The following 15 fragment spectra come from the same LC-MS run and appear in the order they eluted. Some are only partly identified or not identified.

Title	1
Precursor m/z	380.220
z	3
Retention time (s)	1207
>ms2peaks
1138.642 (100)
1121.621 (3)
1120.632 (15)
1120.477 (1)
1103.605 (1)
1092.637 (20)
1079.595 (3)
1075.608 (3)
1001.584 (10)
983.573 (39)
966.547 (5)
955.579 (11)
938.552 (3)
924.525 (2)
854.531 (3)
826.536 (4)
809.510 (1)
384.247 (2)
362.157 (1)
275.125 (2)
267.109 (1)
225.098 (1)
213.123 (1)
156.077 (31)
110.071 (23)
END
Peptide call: RARQKTLEH
Confidence in the match: 0.90
Formula: C47H83N19O14 | Cleavages seen: 3 of 8 | Protein: Hexokinase-2 (HK2, P52789) | Protein positions: 468-476 | Order not fixed by the main ion series: R1-R3, Q4-L7
Assignments: [(1138.642, "precursor"), (983.573, "b8"), (156.077, "y1"), (110.071, "imm H"), (955.579, "a8"), (966.547, "b8-NH3"), (826.536, "a7"), (854.531, "b7"), (384.247, "b3"), (267.109, "y2-H2O")]

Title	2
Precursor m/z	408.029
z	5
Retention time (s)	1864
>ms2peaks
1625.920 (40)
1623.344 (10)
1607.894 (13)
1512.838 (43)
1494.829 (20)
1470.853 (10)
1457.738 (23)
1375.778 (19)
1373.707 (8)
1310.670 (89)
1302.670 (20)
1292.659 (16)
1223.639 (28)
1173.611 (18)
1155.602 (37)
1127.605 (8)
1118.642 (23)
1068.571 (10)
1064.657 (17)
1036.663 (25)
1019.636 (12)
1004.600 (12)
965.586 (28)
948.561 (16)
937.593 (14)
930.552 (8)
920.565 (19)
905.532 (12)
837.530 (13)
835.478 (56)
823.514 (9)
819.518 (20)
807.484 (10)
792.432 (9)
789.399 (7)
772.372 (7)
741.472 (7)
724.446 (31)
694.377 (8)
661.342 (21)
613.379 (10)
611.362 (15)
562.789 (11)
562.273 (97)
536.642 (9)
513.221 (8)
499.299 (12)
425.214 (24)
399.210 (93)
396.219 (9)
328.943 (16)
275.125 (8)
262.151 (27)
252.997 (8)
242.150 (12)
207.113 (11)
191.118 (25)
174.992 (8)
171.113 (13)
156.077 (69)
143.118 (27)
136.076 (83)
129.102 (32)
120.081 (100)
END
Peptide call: IQRTPKIQVYSRHPAEN-(amid)
Confidence in the match: 0.99
Formula: C89H146N30O25 | Cleavages seen: 8 of 16 | Protein: Beta-2-microglobulin (B2M, P61769) | Protein positions: 21-37 | Order not fixed by the main ion series: I1-Q2, R3-T4, P5-K6, Y10-R12, P14-N17
Assignments: [(136.076, "imm Y"), (724.446, "b6"), (965.586, "b8"), (191.118, "b3-NH3^2+"), (1036.663, "a9"), (819.518, "b7-H2O"), (1064.657, "b9"), (948.561, "b8-NH3"), (937.593, "a8"), (837.530, "b7"), (242.150, "b2"), (499.299, "b4"), (1470.853, "b12"), (536.642, "b13^3+"), (275.125, "y5-NH3^2+")]

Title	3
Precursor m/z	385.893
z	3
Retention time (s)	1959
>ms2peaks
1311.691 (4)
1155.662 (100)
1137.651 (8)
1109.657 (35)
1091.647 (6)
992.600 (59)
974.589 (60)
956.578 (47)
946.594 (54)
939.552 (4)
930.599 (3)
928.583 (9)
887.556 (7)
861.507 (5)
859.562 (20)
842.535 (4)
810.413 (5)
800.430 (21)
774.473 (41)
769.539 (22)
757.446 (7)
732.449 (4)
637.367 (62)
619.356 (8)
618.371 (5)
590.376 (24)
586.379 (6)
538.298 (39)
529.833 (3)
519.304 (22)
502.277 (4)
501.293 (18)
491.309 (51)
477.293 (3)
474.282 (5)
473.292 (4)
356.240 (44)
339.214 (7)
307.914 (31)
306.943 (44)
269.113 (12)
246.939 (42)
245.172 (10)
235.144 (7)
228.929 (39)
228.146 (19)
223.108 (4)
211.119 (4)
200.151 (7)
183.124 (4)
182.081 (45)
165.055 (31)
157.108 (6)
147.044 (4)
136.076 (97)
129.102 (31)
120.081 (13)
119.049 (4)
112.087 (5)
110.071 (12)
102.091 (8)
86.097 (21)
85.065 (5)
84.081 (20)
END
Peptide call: RAKYVRLSY
Confidence in the match: 0.99
Formula: C53H86N16O13 | Cleavages seen: 7 of 8 | Protein: Transient receptor potential cation channel subfamily M member 7 (TRPM7, Q96QT4) | Protein positions: 105-113 | Order not fixed by the main ion series: R1-A2
Assignments: [(1155.662, "precursor"), (136.076, "imm Y"), (637.367, "y5"), (974.589, "b8"), (946.594, "a8"), (491.309, "a4"), (956.578, "b8-H2O"), (182.081, "y1"), (356.240, "b3"), (774.473, "b6"), (538.298, "y4"), (590.376, "a5"), (519.304, "b4"), (86.097, "imm L/I"), (800.430, "y6"), (859.562, "a7"), (84.081, "imm K-NH3"), (228.146, "b2"), (501.293, "b4-H2O"), (269.113, "y2"), (619.356, "y5-H2O"), (757.446, "b6-NH3"), (200.151, "a2"), (887.556, "b7"), (339.214, "b3-NH3"), (618.371, "b5"), (112.087, "imm R-NH3"), (211.119, "b2-NH3"), (502.277, "b4-NH3")]

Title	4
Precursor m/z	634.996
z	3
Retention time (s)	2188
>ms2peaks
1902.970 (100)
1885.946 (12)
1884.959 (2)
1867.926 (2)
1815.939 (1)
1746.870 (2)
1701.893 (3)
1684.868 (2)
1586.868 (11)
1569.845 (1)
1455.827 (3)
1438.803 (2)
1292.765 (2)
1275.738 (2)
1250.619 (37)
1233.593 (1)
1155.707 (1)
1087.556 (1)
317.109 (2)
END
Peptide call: SNDMYHSRALQVVRAR
Confidence in the match: 0.90
Formula: C79H131N29O24S | Cleavages seen: 6 of 15 | Protein: Cystatin-C (CST3, P01034) | Protein positions: 64-79 | Order not fixed by the main ion series: S7-R16
Assignments: [(1902.970, "precursor"), (1586.868, "y13"), (1701.893, "y14"), (1455.827, "y12"), (1292.765, "y11"), (1438.803, "y12-NH3"), (1275.738, "y11-NH3"), (317.109, "b3"), (1684.868, "y14-NH3"), (1815.939, "y15"), (1569.845, "y13-NH3"), (1155.707, "y10")]

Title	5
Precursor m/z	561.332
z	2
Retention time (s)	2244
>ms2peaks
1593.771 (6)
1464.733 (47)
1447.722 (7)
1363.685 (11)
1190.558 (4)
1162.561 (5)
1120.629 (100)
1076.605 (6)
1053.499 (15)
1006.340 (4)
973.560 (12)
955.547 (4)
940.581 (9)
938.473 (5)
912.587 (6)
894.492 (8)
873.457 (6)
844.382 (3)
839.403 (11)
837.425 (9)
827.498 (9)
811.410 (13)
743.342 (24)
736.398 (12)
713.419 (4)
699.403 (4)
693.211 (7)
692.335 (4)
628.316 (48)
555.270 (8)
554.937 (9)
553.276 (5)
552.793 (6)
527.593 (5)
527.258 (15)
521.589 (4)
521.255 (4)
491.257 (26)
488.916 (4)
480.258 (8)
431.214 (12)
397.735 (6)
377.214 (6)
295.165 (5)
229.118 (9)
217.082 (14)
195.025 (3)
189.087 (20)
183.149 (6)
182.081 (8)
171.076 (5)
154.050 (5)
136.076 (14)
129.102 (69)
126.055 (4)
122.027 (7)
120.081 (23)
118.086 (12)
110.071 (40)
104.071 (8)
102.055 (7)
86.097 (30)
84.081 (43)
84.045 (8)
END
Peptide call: KVVEVGSKIY
Confidence in the match: 0.90
Formula: C52H88N12O15 | Cleavages seen: 4 of 9 | Protein: Pyruvate kinase PKM (PKM, P14618) | Protein positions: 166-175 | Order not fixed by the main ion series: K1-V2, V3-S7
Assignments: [(84.081, "imm K-NH3"), (86.097, "imm L/I"), (136.076, "imm Y"), (940.581, "b9"), (827.498, "b8"), (894.492, "y8"), (84.045, "imm E-H2O"), (182.081, "y1"), (102.055, "imm E"), (912.587, "a9"), (295.165, "y2"), (699.403, "b7")]
Likely co-fragmented peptide: SEGVRYFVDHNTRT (3+, m/z 560.94): b2 217.082, y3 377.214, y4 491.257, y5 628.316, b6 692.335, y6 743.342, b7 839.403, b8 938.473, b9 1053.499, b10 1190.558, y12 1464.733, y13 1593.771

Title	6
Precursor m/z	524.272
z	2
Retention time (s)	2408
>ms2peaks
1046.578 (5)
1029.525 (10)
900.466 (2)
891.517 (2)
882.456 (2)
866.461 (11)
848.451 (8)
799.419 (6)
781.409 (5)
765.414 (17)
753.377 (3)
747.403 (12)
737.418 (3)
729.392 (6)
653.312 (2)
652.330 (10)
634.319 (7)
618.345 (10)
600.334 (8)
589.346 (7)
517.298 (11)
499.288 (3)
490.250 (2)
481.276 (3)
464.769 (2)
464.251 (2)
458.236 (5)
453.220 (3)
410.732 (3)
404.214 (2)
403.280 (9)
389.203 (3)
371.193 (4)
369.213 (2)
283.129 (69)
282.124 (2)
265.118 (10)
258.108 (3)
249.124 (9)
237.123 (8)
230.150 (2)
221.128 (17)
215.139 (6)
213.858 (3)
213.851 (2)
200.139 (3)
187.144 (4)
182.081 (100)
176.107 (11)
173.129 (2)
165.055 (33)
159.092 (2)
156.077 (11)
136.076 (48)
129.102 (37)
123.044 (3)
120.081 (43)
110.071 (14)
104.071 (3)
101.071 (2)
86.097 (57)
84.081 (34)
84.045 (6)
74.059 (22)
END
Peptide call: FTKSSTLTY
Confidence in the match: 0.99
Formula: C48H74N10O16 | Cleavages seen: 6 of 8 | Protein: Zinc finger protein 708 (ZNF708, P17019) | Protein positions: 401-409 | Order not fixed by the main ion series: K3-S4, S5-T6
Assignments: [(182.081, "y1"), (283.129, "y2"), (86.097, "imm L/I"), (136.076, "imm Y"), (120.081, "imm F"), (84.081, "imm K-NH3"), (74.059, "imm T"), (765.414, "b7"), (221.128, "a2"), (747.403, "b7-H2O"), (866.461, "b8"), (652.330, "b6"), (265.118, "y2-H2O"), (249.124, "b2"), (848.451, "b8-H2O"), (634.319, "b6-H2O"), (215.139, "int(TL)"), (799.419, "y7"), (781.409, "y7-H2O"), (187.144, "int(TL-CO)"), (737.418, "a7"), (389.203, "int(SSTL)"), (230.150, "int(TK)"), (900.466, "y8"), (882.456, "y8-H2O"), (653.312, "y6-H2O"), (404.214, "int(TKSS)"), (464.251, "b4")]

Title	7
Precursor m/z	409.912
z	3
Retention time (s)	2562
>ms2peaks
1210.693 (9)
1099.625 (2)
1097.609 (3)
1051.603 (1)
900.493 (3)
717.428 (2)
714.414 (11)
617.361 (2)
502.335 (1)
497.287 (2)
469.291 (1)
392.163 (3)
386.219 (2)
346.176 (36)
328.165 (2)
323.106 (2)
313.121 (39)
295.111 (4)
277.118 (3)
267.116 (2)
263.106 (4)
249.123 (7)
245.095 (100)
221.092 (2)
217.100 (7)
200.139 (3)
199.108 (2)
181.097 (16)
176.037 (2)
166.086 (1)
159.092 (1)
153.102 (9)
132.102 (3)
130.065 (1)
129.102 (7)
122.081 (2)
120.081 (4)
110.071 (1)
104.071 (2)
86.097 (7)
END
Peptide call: KAKWPDRITL
Confidence in the match: 0.90
Formula: C57H94N16O14 | Cleavages seen: 7 of 9 | Protein: Serine/threonine-protein phosphatase 6 catalytic subunit (PPP6C, O00743) | Protein positions: 100-109 | Order not fixed by the main ion series: R7-T9
Assignments: [(714.414, "y6"), (86.097, "imm L/I"), (900.493, "y7"), (200.139, "b2"), (132.102, "y1"), (617.361, "y5"), (1099.625, "y9"), (497.287, "b4-NH3"), (159.092, "imm W"), (502.335, "y4")]

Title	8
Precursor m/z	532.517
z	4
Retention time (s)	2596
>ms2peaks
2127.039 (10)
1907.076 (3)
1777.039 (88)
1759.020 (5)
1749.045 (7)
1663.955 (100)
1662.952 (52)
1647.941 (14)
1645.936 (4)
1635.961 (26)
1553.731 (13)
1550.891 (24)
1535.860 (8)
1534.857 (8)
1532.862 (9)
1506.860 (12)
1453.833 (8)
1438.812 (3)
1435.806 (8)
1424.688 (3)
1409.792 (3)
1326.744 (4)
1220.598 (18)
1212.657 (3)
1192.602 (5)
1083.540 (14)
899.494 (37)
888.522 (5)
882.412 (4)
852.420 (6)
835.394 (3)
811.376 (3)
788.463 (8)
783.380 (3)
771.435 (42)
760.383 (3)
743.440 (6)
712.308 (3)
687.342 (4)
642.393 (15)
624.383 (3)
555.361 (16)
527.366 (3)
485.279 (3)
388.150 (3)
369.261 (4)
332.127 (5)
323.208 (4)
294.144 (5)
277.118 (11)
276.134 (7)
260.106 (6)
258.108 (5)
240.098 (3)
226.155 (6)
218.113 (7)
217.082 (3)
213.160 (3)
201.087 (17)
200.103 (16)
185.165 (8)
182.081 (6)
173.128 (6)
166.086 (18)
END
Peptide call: RAREYIYMHFGEVAKQE
Confidence in the match: 0.90
Formula: C95H143N27O27S | Cleavages seen: 5 of 16 | Protein: Kelch-like ECH-associated protein 1 (KEAP1, Q14145) | Protein positions: 202-218 | Order not fixed by the main ion series: R1-M8, V13-E17
Assignments: [(1220.598, "b9"), (1083.540, "b8"), (1553.731, "b12"), (2127.039, "precursor"), (1192.602, "a9"), (258.108, "y2-H2O"), (1424.688, "b11"), (760.383, "y7")]
Likely co-fragmented peptide: VIRSVSEQF (2+, m/z 532.79): y1 166.086, b2 213.160, y2 294.144, b3 369.261, b5 555.361, b6 642.393, b7 771.435, y7 852.420, b8 899.494

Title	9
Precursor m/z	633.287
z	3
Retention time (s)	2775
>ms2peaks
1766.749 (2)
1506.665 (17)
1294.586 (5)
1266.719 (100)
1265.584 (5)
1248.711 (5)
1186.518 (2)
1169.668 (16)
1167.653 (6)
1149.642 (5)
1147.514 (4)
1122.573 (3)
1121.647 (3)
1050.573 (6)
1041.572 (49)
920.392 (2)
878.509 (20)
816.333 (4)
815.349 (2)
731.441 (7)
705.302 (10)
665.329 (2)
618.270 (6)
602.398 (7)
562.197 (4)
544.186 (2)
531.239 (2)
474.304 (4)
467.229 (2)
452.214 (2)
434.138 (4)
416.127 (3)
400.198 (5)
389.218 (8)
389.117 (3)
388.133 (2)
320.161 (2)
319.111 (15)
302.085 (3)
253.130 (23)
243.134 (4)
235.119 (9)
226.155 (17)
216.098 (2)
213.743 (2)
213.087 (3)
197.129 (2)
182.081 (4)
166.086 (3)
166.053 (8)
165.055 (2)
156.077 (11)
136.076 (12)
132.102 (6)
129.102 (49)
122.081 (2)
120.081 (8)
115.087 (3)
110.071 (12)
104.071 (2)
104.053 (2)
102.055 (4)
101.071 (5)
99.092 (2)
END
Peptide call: (pyro)-QPKDFHHHHFPDMEI
Confidence in the match: 0.90
Formula: C87H116N24O23S | Cleavages seen: 5 of 14 | Protein: Carboxypeptidase D (CPD, O75976) | Protein positions: 497-511 | Order not fixed by the main ion series: Q1-D4, F5-H9, P11-D12, M13-E14
Assignments: [(1506.665, "b12"), (110.071, "imm H"), (120.081, "imm F"), (132.102, "y1"), (1294.586, "b10"), (101.071, "imm Q"), (102.055, "imm E"), (1147.514, "b9"), (243.134, "y2-H2O"), (320.161, "b3-NH3"), (1766.749, "b14"), (104.053, "imm M"), (452.214, "b4")]

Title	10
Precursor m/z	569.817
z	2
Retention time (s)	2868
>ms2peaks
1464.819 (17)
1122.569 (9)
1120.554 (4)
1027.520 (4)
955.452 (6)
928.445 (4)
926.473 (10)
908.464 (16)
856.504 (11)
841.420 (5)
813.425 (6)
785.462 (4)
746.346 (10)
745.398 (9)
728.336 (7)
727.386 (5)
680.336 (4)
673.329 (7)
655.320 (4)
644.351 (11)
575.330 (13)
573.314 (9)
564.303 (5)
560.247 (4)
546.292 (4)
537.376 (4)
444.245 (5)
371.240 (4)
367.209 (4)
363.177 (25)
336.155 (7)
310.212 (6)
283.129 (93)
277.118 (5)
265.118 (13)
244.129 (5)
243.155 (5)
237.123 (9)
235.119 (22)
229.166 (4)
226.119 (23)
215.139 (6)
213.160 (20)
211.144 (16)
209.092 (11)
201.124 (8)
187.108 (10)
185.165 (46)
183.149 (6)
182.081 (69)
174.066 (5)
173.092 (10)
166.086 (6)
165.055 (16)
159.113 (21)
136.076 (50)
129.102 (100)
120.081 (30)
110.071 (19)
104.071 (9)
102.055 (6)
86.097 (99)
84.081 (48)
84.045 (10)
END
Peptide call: VLPHQPLATY
Confidence in the match: 0.99
Formula: C54H83N13O14 | Cleavages seen: 6 of 9 | Protein: POU domain class 2-associating factor 1 (POU2AF1, Q16633) | Protein positions: 51-60 | Order not fixed by the main ion series: V1-L2, H4-Q5, P6-L7
Assignments: [(86.097, "imm L/I"), (283.129, "y2"), (182.081, "y1"), (136.076, "imm Y"), (185.165, "a2"), (363.177, "int(PHQ)"), (226.119, "int(QP)"), (235.119, "int(PH)"), (213.160, "b2"), (110.071, "imm H"), (908.464, "y8-H2O"), (211.144, "int(LP)"), (265.118, "y2-H2O"), (575.330, "b5"), (856.504, "b8"), (644.351, "int(PHQPLA)"), (173.092, "int(AT)"), (926.473, "y8"), (84.045, "imm Q-NH3"), (573.314, "int(PHQPL)"), (336.155, "y3-H2O"), (183.149, "int(LP-CO)"), (310.212, "b3"), (564.303, "y5"), (785.462, "b7"), (546.292, "y5-H2O")]

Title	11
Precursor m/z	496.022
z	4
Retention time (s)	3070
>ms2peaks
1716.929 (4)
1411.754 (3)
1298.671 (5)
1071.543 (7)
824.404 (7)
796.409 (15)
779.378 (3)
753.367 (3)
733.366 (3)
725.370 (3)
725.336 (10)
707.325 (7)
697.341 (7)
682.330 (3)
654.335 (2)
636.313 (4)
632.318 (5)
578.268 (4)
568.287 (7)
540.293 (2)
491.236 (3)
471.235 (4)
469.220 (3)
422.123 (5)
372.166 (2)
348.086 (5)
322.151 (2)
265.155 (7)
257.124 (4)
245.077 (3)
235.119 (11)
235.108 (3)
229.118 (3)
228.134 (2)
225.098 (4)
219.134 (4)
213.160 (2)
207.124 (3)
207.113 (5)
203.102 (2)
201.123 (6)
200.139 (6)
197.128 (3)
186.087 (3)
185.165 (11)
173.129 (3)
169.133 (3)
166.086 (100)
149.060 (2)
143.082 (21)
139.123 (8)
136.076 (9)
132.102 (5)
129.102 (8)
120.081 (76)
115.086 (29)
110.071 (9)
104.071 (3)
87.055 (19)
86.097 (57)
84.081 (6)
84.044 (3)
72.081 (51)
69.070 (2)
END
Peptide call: IVEDLINIHFQRAKNGGG
Confidence in the match: 0.60
Assignments: [(120.081, "imm F"), (86.097, "imm L/I"), (72.081, "imm V"), (87.055, "imm N"), (185.165, "a2"), (110.071, "imm H"), (1071.543, "y10"), (84.081, "imm K-NH3"), (1298.671, "y12"), (1411.754, "y13"), (84.044, "imm E-H2O"), (213.160, "b2")]

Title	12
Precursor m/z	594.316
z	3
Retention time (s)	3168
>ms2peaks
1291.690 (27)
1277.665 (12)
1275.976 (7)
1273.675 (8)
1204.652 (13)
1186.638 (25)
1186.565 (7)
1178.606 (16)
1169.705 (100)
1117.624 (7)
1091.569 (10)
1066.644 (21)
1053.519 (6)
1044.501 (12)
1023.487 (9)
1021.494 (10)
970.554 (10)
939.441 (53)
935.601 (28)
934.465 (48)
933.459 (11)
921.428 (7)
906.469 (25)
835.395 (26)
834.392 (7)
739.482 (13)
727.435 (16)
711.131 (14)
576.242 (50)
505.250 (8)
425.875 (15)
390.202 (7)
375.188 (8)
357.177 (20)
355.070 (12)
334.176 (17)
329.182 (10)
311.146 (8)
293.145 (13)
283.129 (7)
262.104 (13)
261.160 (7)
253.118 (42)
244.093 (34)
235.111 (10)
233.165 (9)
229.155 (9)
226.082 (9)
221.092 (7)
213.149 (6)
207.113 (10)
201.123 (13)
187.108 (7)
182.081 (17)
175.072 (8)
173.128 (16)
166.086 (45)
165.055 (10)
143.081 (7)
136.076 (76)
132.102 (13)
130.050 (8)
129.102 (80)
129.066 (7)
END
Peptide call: SSSISSFKDPKISTSLP
Confidence in the match: 0.90
Formula: C78H129N19O28 | Cleavages seen: 6 of 16 | Protein: Plastin-2 (LCP1, P13796) | Protein positions: 535-551 | Order not fixed by the main ion series: S5-D9, P10-I12, S13-S15, L16-P17
Assignments: [(939.441, "b9"), (244.093, "b3-H2O"), (357.177, "b4-H2O"), (727.435, "y7-H2O"), (262.104, "b3"), (1277.665, "b12"), (229.155, "y2"), (175.072, "b2"), (375.188, "b4"), (921.428, "b9-H2O")]

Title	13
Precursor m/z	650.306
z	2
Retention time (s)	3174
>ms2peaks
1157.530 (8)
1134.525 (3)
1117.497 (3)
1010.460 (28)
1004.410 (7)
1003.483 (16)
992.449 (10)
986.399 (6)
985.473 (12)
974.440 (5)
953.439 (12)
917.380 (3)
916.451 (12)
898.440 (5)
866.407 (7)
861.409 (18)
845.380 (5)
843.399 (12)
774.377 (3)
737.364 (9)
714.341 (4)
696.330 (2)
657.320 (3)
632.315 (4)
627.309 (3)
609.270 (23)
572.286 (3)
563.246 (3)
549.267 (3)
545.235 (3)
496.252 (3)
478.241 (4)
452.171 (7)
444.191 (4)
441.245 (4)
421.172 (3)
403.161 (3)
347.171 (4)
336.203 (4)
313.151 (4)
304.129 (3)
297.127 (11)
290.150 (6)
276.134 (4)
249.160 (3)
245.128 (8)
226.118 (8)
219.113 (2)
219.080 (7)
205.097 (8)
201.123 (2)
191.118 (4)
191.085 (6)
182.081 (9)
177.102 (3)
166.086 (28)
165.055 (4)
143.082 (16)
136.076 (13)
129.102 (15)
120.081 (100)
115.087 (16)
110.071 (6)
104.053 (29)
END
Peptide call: AAFGSEKPQSMF
Confidence in the match: 0.99
Formula: C58H86N14O18S | Cleavages seen: 9 of 11 | Protein: PALM2-AKAP2 fusion protein (PALM2AKAP2, Q9Y2D5) | Protein positions: 844-855 | Order not fixed by the main ion series: P8-Q9
Assignments: [(120.081, "imm F"), (104.053, "imm M"), (1010.460, "y9"), (166.086, "y1"), (609.270, "y5"), (143.082, "b2"), (115.087, "a2"), (1003.483, "b10"), (953.439, "y8"), (916.451, "b9"), (985.473, "b10-H2O"), (297.127, "y2"), (992.449, "y9-H2O"), (737.364, "y6"), (226.118, "int(PQ)"), (1157.530, "y10"), (205.097, "int(FG)"), (219.080, "int(SM)"), (866.407, "y7"), (191.085, "int(SM-CO)"), (290.150, "b3"), (898.440, "b9-H2O"), (347.171, "b4"), (444.191, "int(PQSM)"), (313.151, "int(PQS)"), (191.118, "int(AF-CO)"), (276.134, "int(AFG)"), (441.245, "int(KPQS)"), (1117.497, "b11-NH3"), (421.172, "int(FGSE)"), (545.235, "b6-H2O"), (1134.525, "b11"), (563.246, "b6"), (177.102, "int(FG-CO)"), (219.113, "int(AF)")]

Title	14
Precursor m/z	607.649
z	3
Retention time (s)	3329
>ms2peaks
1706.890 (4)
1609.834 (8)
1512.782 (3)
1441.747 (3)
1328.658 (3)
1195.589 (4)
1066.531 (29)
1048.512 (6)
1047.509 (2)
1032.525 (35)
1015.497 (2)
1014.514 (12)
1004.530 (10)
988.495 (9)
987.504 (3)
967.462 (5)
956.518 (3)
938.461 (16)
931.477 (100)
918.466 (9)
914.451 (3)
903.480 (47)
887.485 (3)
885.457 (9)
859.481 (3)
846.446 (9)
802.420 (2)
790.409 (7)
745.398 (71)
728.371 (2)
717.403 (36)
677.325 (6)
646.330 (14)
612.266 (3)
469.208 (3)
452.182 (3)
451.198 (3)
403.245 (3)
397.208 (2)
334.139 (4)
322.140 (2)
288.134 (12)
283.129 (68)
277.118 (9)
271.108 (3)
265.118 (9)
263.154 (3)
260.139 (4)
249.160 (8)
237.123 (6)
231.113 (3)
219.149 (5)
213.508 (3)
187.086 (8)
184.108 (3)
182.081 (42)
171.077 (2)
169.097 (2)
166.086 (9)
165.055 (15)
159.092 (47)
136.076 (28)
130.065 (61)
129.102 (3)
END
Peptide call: NPPAIDWAYYKANVAK
Confidence in the match: 0.90
Formula: C86H125N21O23 | Cleavages seen: 6 of 15 | Protein: ATP synthase peripheral stalk subunit d, mitochondrial (ATP5PD, O75947) | Protein positions: 48-63 | Order not fixed by the main ion series: D6-A8, Y9-K16
Assignments: [(159.092, "imm W"), (136.076, "imm Y"), (1609.834, "y14"), (1706.890, "y15"), (129.102, "y1-H2O"), (184.108, "a2"), (956.518, "y8"), (1512.782, "y13"), (1441.747, "y12"), (1328.658, "y11")]
Likely co-fragmented peptide: FVRENVWTY (2+, m/z 607.30): y1 182.081, y2 283.129, b3 403.245, y3 469.208, b5 646.330, b6 745.398, b7 931.477, y7 967.462, b8 1032.525, y8 1066.531

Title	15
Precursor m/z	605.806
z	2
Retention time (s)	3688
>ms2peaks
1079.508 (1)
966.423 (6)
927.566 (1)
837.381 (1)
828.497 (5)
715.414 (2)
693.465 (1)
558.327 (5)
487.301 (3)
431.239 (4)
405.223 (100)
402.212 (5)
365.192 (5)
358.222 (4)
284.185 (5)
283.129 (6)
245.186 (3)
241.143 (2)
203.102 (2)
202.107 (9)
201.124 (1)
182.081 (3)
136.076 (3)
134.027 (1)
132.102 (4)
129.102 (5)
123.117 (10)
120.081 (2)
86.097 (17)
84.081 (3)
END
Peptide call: KMFEETAELL
Confidence in the match: 0.90
Formula: C54H87N11O18S | Cleavages seen: 3 of 9 | Protein: Centrosomal protein of 44 kDa (CEP44, Q9C0F1) | Protein positions: 374-383 | Order not fixed by the main ion series: K1-A7
Assignments: [(86.097, "imm L/I"), (966.423, "b8"), (132.102, "y1"), (84.081, "imm K-NH3"), (245.186, "y2"), (120.081, "imm F"), (837.381, "b7"), (1079.508, "b9")]

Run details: The study's record names Homo sapiens and Human immunodeficiency virus 1. Recorded for this sample: strain: CD4.221-C*12:02; material: B lymphoblastoid cells; treatment: HIV-1 NL4-3 PolV472A infection; genotype: virus Pol V472A mutant; time: 3 days post infection; extract: HLA class I peptides (W6/32 immunoprecipitation); fraction: odd fraction pool. No digest: the peptides were measured without adding a protease. Instrument for these spectra: Q Exactive HF.